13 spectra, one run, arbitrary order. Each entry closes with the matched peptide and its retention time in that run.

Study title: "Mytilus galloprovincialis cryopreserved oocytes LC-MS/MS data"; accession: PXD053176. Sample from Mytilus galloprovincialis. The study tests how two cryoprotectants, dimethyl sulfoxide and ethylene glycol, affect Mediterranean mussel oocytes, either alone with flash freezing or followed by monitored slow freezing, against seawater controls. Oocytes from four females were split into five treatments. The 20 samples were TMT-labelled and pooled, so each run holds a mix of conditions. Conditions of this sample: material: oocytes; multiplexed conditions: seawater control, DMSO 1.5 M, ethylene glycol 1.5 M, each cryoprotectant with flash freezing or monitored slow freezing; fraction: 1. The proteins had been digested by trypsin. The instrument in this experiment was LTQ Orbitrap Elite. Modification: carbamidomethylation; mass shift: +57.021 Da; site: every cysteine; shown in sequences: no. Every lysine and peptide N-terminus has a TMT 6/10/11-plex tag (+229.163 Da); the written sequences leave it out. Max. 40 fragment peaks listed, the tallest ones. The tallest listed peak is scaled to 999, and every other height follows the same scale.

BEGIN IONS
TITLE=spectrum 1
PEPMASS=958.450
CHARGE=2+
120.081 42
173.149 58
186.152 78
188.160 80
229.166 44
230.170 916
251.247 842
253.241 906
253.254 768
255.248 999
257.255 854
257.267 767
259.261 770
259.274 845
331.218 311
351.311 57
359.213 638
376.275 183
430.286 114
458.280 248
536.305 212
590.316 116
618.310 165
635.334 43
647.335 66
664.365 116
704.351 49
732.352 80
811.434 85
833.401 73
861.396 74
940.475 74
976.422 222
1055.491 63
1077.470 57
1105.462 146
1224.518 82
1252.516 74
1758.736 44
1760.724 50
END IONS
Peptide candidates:
1. EVCNEDEFQCK: 99%
Interpreted peaks:
120.081: immonium F
230.170: cleaved tag
331.218: a1
359.213: b1
376.275: y1
430.286: a2
458.280: b2
536.305: y2
590.316: a3
618.310: b3
647.335: y3-NH3
664.365: y3
732.352: b4
811.434: y4
833.401: a5
861.396: b5
940.475: y5
976.422: b6
1055.491: y6
1077.470: a7
1105.462: b7
Elution time: 93.3 minutes

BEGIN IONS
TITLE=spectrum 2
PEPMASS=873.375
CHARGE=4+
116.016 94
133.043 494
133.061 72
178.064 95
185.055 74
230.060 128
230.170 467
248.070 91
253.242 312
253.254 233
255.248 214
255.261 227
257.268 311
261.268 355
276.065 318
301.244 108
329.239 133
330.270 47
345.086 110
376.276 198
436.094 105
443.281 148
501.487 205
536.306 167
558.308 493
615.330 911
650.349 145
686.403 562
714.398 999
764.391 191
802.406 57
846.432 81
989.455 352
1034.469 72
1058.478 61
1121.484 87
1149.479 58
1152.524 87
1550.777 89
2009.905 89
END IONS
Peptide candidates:
1. VNDGVCDCCDGTDEDAGRIECVNNCK: 99%
Interpreted peaks:
133.043: immonium C(cam)
230.170: cleaved tag
248.070: int(CD-CO)
276.065: int(CD)
301.244: a1
329.239: b1
376.276: y1
436.094: int(CDC)
443.281: b2
536.306: y2
558.308: b3
615.330: b4
650.349: y3
686.403: a5
714.398: b5
764.391: y4
846.432: y5-NH3
989.455: b7
1121.484: a8
1149.479: b8
1152.524: y7
2009.905: y15
Elution time: 96.6 minutes

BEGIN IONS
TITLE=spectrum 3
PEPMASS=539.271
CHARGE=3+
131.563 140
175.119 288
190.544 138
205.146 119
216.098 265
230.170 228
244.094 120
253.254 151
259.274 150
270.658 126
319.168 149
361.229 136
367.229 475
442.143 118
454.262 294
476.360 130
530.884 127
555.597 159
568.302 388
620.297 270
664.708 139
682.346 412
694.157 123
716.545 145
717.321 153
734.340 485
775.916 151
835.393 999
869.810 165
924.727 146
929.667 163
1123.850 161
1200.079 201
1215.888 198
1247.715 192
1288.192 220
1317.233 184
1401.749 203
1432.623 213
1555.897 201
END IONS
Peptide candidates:
1. HSNNVTNTENTR: 99%
Interpreted peaks:
175.119: y1
216.098: int(TN)
230.170: cleaved tag
244.094: int(EN)
367.229: b1
454.262: b2
568.302: b3
620.297: y5
682.346: b4
717.321: y6-NH3
734.340: y6
835.393: y7
Elution time: 34.5 minutes

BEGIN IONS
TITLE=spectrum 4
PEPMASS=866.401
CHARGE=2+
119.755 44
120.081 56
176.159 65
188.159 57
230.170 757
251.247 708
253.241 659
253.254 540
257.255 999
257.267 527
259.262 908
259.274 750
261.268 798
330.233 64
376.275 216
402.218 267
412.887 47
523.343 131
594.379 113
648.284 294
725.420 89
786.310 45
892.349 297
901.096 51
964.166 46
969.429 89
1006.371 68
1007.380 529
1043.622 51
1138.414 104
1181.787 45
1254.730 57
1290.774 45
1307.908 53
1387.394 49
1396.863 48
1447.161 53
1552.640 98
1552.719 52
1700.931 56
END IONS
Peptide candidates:
1. GDMDEDDMAFK: 99%
Interpreted peaks:
120.081: immonium F
230.170: cleaved tag
376.275: y1
402.218: b2
523.343: y2
594.379: y3
648.284: b4
725.420: y4
892.349: b6
1007.380: b7
1138.414: b8
Elution time: 116.2 minutes

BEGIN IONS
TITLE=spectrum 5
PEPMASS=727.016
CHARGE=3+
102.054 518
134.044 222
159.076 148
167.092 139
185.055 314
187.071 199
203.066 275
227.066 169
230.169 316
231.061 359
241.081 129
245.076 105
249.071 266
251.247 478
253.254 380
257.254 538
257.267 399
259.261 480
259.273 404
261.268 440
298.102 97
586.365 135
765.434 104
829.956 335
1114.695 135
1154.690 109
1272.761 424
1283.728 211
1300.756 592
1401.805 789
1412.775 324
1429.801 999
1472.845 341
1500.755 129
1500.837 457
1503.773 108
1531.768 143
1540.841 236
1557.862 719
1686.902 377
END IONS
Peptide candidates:
1. RKLEEGEEAGEEDDD: 99%
Interpreted peaks:
102.054: immonium E
134.044: y1
230.169: cleaved tag
231.061: y2-H2O
249.071: y2
586.365: b6++
1114.695: b5
1154.690: b6-NH3
1272.761: a7
1283.728: b7-NH3
1300.756: b7
1401.805: a8
1412.775: b8-NH3
1429.801: b8
1472.845: a9
1500.837: b9
1540.841: b10-NH3
1557.862: b10
1686.902: b11
Elution time: 72.2 minutes

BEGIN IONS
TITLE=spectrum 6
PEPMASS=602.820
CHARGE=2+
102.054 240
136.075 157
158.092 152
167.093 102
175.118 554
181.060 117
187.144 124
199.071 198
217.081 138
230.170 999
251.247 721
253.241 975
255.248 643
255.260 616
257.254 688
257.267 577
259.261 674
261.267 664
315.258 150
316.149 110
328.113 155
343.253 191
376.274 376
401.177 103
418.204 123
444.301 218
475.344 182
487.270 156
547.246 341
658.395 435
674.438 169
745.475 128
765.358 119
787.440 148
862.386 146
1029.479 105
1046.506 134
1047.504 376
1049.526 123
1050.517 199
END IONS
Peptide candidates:
1. LTVDENER: 99%
Interpreted peaks:
102.054: immonium E
158.092: y1-NH3
175.118: y1
230.170: cleaved tag
315.258: a1
316.149: int(TVD)
343.253: b1
401.177: y3-NH3
418.204: y3
444.301: b2
547.246: y4
658.395: b4
787.440: b5
862.386: y7
Elution time: 76.5 minutes

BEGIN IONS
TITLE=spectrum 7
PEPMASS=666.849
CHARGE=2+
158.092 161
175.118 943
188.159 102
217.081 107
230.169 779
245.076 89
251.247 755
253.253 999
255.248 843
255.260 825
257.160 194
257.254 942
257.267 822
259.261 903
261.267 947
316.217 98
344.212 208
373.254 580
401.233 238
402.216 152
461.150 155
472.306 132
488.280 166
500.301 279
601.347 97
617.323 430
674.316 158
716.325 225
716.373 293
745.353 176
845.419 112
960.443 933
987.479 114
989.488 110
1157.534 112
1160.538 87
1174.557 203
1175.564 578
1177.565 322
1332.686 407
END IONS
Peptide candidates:
1. NGVTDEDVVR: 99%
Interpreted peaks:
158.092: y1-NH3
175.118: y1
230.169: cleaved tag
257.160: y2-NH3
316.217: a1
344.212: b1
373.254: y3
401.233: b2
461.150: int(TDED)
472.306: a3
488.280: y4
500.301: b3
601.347: b4
617.323: y5
716.373: b5
845.419: b6
960.443: b7
989.488: y9
1332.686: parent
Elution time: 75.9 minutes

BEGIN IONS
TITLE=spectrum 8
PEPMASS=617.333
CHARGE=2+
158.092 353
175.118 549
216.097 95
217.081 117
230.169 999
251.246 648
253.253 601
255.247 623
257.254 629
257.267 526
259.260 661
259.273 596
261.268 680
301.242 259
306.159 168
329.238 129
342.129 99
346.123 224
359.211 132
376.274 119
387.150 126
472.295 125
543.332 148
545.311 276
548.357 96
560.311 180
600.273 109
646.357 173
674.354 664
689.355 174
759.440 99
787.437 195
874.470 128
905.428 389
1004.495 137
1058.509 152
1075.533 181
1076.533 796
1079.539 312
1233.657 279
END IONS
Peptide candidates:
1. VSEELSQGR: 99%
Interpreted peaks:
158.092: y1-NH3
175.118: y1
230.169: cleaved tag
301.242: a1
329.238: b1
346.123: int(SEE)
545.311: b3
560.311: y5
646.357: a4
674.354: b4
689.355: y6
759.440: a5
787.437: b5
874.470: b6
905.428: y8
1233.657: parent
Elution time: 75.1 minutes

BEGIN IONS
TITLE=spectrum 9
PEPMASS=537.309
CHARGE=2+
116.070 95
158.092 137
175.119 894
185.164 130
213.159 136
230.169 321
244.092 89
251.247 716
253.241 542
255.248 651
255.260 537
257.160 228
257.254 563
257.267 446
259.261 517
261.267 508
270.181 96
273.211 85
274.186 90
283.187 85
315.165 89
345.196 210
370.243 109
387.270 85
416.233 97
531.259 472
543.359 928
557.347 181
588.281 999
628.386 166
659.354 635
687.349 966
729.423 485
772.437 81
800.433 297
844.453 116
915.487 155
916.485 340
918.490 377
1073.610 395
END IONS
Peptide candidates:
1. DADGVLVR: 99%
Interpreted peaks:
158.092: y1-NH3
175.119: y1
185.164: int(VL-CO)
213.159: int(VL)
230.169: cleaved tag
244.092: int(ADG)
257.160: y2-NH3
270.181: int(GVL)
274.186: y2
345.196: b1
370.243: y3-NH3
387.270: y3
416.233: b2
531.259: b3
543.359: y5
588.281: b4
659.354: a5
687.349: b5
729.423: y7
772.437: a6
800.433: b6
1073.610: parent
Elution time: 82.8 minutes

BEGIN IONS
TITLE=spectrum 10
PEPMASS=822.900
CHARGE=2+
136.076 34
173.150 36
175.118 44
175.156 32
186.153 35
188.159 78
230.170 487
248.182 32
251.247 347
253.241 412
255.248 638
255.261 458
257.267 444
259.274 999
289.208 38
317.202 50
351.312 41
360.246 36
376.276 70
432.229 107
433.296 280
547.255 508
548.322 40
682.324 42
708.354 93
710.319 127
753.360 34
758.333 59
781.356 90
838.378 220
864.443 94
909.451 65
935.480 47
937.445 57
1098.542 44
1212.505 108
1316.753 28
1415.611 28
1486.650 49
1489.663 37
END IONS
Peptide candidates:
1. SDDYAGVCDGK: 99%
Interpreted peaks:
136.076: immonium Y
230.170: cleaved tag
289.208: a1
317.202: b1
376.276: y1
432.229: b2
433.296: y2
547.255: b3
548.322: y3
682.324: a4
708.354: y4
710.319: b4
753.360: a5
781.356: b5
838.378: b6
864.443: y6
909.451: a7
935.480: y7
937.445: b7
1098.542: y8
1212.505: b9
Elution time: 86.9 minutes

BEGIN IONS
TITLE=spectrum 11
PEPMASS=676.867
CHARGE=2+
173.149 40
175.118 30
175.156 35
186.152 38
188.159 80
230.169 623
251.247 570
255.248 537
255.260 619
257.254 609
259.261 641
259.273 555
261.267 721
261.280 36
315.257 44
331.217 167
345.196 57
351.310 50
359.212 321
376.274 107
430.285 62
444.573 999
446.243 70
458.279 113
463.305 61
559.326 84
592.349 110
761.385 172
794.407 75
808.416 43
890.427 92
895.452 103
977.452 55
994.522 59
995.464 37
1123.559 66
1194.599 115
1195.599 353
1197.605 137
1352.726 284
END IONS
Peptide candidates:
1. EVTSDESK: 99%
Interpreted peaks:
230.169: cleaved tag
331.217: a1
359.212: b1
376.274: y1
430.285: a2
458.279: b2
463.305: y2
559.326: b3
592.349: y3
761.385: b5
794.407: y5
890.427: b6
895.452: y6
977.452: b7
994.522: y7
1352.726: parent
Elution time: 65.0 minutes

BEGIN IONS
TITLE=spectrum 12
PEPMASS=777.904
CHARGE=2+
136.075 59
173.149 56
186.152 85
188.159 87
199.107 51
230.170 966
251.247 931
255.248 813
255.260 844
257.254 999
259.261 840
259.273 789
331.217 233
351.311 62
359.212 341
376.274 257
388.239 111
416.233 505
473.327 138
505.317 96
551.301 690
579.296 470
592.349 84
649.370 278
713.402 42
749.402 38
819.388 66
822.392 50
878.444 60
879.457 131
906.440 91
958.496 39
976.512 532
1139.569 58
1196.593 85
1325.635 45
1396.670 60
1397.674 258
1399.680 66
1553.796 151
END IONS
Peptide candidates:
1. EGYPTEGSEK: 99%
Interpreted peaks:
136.075: immonium Y
230.170: cleaved tag
331.217: a1
359.212: b1
376.274: y1
388.239: a2
416.233: b2
505.317: y2
551.301: a3
579.296: b3
592.349: y3
649.370: y4
878.444: a6
879.457: y6
906.440: b6
958.496: y7-H2O
976.512: y7
1139.569: y8
1196.593: y9
Elution time: 76.3 minutes

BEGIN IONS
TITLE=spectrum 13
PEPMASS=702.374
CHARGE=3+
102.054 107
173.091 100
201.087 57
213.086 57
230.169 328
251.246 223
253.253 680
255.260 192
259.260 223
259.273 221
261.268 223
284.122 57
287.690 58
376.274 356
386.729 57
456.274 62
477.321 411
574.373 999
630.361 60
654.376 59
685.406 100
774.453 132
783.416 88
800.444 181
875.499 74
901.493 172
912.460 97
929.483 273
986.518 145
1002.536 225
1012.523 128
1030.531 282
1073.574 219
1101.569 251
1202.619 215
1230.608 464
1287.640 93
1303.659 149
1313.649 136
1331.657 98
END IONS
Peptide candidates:
1. RSPTEETAETAEPTK: 99%
Interpreted peaks:
102.054: immonium E
173.091: int(TA)
201.087: int(AE)
230.169: cleaved tag
287.690: y3++
376.274: y1
456.274: b2-NH3
477.321: y2
574.373: y3
654.376: b4-NH3
685.406: y4-H2O
774.453: y5
783.416: b5-NH3
800.444: b5
875.499: y6
901.493: a6
912.460: b6-NH3
929.483: b6
1002.536: a7
1012.523: b7-H2O
1030.531: b7
1073.574: a8
1101.569: b8
1202.619: a9
1230.608: b9
1303.659: a10
1313.649: b10-H2O
1331.657: b10
Elution time: 68.9 minutes